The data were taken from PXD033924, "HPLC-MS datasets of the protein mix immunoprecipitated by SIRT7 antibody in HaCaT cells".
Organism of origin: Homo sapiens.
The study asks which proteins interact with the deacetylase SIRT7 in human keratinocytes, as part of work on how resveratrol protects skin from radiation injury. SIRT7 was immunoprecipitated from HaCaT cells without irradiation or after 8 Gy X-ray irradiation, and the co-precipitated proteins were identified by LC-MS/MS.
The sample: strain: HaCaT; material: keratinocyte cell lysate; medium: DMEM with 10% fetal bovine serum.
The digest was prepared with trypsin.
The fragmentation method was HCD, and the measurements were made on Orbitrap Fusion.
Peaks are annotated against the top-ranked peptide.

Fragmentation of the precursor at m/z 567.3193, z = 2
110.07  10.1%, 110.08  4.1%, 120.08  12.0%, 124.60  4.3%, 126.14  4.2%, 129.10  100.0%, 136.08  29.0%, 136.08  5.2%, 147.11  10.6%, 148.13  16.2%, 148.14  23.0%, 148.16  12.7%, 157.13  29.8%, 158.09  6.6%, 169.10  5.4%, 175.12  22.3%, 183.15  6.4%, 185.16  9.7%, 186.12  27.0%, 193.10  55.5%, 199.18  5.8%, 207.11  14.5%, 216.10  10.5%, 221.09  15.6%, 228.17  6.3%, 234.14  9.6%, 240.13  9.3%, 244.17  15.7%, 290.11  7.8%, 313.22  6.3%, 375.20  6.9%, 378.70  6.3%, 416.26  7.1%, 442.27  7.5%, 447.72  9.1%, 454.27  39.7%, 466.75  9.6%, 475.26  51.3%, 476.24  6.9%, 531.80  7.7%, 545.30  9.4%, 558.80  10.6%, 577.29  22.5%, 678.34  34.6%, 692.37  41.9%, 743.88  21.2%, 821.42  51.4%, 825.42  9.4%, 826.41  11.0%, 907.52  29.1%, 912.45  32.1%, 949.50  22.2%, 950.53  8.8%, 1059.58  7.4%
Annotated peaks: 821.42 [y6], 475.26 [y7²⁺], 692.37 [y5], 157.13 [a2], 175.12 [y1], 949.50 [y7], 120.08 [imm(F)], 558.80 [prec-NH3²⁺], 466.75 [y7-NH3²⁺], 545.30 [y4], 531.80 [y8²⁺], 442.27 [b4], 416.26 [y3], 158.09 [y1-NH3], 313.22 [b3]
First choice: ALKEFEQLR - firm
PTMs: none
Calculated mass: 1132.6241 Da
Mass error: -0.0 ppm
Bond coverage: 7 of 8
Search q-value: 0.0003
Species: Homo sapiens
Observed mass: 1132.624 Da
Probable second peptide in the scan: GYSFTTTAER (2+, m/z 566.77): 221.09 [b2], 375.20 [y3], 577.29 [y5], 678.34 [y6], 825.42 [y7], 912.45 [y8]